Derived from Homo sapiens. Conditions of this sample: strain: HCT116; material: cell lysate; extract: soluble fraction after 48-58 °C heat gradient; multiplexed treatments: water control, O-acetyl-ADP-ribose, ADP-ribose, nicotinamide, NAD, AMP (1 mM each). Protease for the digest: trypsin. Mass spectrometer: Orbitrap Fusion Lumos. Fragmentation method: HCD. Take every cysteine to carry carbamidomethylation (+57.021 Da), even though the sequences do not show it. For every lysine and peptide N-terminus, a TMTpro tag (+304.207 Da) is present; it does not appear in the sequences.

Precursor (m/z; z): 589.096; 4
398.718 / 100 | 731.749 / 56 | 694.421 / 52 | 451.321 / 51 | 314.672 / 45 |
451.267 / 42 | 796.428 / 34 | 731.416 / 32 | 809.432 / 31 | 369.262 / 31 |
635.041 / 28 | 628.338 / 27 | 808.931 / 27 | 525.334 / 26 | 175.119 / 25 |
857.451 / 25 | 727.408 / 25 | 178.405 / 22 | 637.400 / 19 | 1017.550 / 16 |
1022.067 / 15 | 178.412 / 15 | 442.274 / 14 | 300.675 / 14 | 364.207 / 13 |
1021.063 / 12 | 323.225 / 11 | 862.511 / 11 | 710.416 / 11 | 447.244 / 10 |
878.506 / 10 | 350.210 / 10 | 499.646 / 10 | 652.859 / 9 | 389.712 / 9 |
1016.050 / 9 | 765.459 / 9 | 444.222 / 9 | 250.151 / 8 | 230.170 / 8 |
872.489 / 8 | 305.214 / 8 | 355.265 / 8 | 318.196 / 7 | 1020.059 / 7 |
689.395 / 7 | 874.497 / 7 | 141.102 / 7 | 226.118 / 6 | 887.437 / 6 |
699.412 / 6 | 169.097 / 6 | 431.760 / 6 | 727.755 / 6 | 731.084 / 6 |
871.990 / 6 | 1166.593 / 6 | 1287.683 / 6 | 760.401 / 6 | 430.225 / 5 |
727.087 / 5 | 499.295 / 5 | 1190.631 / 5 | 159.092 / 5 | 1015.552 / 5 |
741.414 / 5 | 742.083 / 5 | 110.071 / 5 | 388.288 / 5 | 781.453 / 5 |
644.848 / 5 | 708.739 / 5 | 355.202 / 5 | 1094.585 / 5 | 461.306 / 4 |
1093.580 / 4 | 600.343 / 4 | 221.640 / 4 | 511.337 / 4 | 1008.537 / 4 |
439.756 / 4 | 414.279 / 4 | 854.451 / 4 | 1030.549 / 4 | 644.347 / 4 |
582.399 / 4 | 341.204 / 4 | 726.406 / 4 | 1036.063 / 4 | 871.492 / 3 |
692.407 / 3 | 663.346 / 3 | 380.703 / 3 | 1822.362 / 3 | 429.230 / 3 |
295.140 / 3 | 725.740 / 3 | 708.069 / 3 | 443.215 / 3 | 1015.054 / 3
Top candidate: KPSQPPPRPPPDYLR
Certainty: near certain
Mods: only the fixed ones
Molecular formula: C96[13C]14H175N25[15N]4O27
Theoretical neutral mass: 2352.3563 Da
Matched intensity: 26%
Bond coverage: 9 of 14
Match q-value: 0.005
From protein: Disintegrin and metalloproteinase domain-containing protein 19 (ADAM19, Q9H013)
Protein's organism: Homo sapiens
Observed mass: 2352.355 Da
Peak assignments:
y_1 +R 175.12
y_3 +YL 451.27
y_5 +PD 663.35
y_6 +P 760.40
y_6^2 380.70
y_7 +P 857.45
y_7^2 429.23
y_11^2 652.86
y_14^2 +PSQ 808.93
b_1^2 +K 369.26
b_3^2 +PS 461.31
b_4^2 +Q 525.33
b_8^3 499.65
b_12^3 635.04
b_13^3 +Y 689.40
b_14^3 +L 727.09
y_9-NH3 1093.58
y_10-NH3 1190.63
y_11-NH3 1287.68
y_11-NH3^2 644.35
tag ion 305.21
y_11-NH3^2 iso1 644.85
y_14^2 iso1 809.43
y_9-NH3 iso1 1094.59